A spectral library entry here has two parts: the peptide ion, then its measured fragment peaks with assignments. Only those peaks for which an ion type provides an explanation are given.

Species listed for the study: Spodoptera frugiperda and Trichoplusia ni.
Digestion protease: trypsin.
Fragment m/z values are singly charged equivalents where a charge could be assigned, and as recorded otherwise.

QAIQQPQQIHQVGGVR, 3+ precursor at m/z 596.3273
157.134	3	int(AI-CO)
172.108	8	a2
175.118	3	y1
182.093	5	b2-H2O
185.129	6	int(AI)
200.103	7	b2
226.119	7	int(QP)
242.151	6	int(IQ)
257.124	6	int(QQ)
296.161	6	b3-NH3
313.188	9	b3
354.179	8	int(QQP)
376.714	5	y7++
388.232	8	y4
487.299	10	y5
551.291	13	b5-H2O
615.360	18	y6
752.419	38	y7
865.506	12	y8
993.560	14	y9
1218.672	100	y11
1329.712	44	y12-NH3
1457.771	21	y13-NH3
Match probability: 99%

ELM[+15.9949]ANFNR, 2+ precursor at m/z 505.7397
175.119	19	y1
215.139	41	a2
243.135	6	b2
289.163	17	y2
352.678	19	y6-CH4SO++
372.158	56	b3-H2O
384.678	7	y6++
436.228	24	y3
550.273	59	y4
604.282	7	y5-NH3
621.310	100	y5
704.348	46	y6-CH4SO
768.349	22	y6
Match probability: 99%

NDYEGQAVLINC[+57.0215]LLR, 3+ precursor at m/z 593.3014
136.076	11	imm(Y)
175.119	8	y1
202.082	4	a2
230.078	10	b2
257.124	3	int(GQA)
275.080	3	int(NC[+57.0215])
288.204	6	y2
293.113	4	int(YE)
388.164	3	int(INC[+57.0215])
393.141	8	b3
401.288	3	y3
522.185	6	b4
561.319	18	y4
579.204	3	b5
658.337	5	y5-NH3
675.361	90	y5
690.246	2	b6-NH3
707.264	13	b6
760.293	4	b7-H2O
761.278	11	b7-NH3
771.415	3	y6-NH3
778.301	32	b7
788.447	89	y6
860.346	5	b8-NH3
877.372	13	b8
901.530	100	y7
990.457	3	b9
1000.590	15	y8
1071.637	9	y9
Match probability: 99%